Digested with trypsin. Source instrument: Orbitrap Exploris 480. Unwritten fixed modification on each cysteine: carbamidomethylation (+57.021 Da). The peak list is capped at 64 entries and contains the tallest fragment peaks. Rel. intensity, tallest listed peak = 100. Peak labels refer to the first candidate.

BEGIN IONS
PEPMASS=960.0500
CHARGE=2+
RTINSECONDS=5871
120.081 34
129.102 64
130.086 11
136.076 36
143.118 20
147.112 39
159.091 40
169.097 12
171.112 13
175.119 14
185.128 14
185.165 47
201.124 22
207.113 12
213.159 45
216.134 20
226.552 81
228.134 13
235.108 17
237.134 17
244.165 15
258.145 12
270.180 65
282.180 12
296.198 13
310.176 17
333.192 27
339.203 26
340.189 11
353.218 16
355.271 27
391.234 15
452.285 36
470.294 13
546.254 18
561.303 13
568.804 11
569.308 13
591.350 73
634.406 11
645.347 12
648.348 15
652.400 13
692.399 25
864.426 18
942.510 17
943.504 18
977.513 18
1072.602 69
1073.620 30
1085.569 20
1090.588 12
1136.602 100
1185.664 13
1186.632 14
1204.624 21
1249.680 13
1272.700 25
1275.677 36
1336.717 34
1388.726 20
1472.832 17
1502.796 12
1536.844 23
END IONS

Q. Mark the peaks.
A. [(147.112, "y1 +K"), (310.176, "y2 +Y"), (591.350, "y5 +PAI"), (692.399, "y6 +T"), (1136.602, "y10"), (568.804, "y10++"), (1249.680, "y11 +L"), (1336.717, "y12 +S"), (1536.844, "y14 +SI"), (213.159, "b2 +IV"), (270.180, "b3 +G"), (470.294, "b5 +IS"), (129.102, "y1-H2O"), (130.086, "y1-NH3"), (1072.602, "y10-CH4SO"), (1472.832, "y14-CH4SO"), (452.285, "b5-H2O"), (652.400, "b7-H2O"), (185.165, "a2"), (258.145, "internal-GIS"), (282.180, "internal-PAI"), (546.254, "internal-PM[Oxidation]SLT"), (136.076, "Imm-Y"), (569.308, "y10++ 13C")]

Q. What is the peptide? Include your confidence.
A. IVGISISLPM[Oxidation]SLTPAIYK
How sure: 0.99

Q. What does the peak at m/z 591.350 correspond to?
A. Ion y5 is the peak at m/z 591.350: the last 5 residues (PAIYK), charge 1+.